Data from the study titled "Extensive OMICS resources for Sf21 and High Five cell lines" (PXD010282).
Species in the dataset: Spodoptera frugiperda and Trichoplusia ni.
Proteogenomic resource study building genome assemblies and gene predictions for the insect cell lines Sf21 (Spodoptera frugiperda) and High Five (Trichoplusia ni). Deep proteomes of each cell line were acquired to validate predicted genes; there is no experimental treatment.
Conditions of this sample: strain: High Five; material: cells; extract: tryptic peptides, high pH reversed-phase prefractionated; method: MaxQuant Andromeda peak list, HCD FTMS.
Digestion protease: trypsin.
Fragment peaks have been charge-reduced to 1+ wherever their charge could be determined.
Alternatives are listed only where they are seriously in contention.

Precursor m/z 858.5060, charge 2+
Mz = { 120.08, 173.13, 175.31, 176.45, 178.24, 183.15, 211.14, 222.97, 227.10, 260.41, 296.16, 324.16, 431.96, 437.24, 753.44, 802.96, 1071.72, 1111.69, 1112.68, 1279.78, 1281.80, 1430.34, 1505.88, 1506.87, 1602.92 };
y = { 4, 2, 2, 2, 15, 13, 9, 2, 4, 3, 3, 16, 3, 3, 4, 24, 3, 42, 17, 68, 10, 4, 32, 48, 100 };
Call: LPPEPAPGSGTVVLLIR, probability 0.90
PTMs: none; Chemical formula: C79H134N20O22; Calculated mass: 1714.9982 Da; Share of listed intensity explained: 67%; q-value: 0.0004; Protein match: FAS-associated factor 2-B isoform X1 (LOC113492609, A0A7E5VCD6); Protein's organism: Trichoplusia ni
Fragment matches: 1111.69 (y11) | 1279.78 (y13) | 1505.88 (y15) | 753.44 (y15^2) | 1602.92 (y16) | 211.14 (b2) | 437.24 (b4) | 183.15 (a2) | 227.10 (internal-PE) | 324.16 (internal-PPE)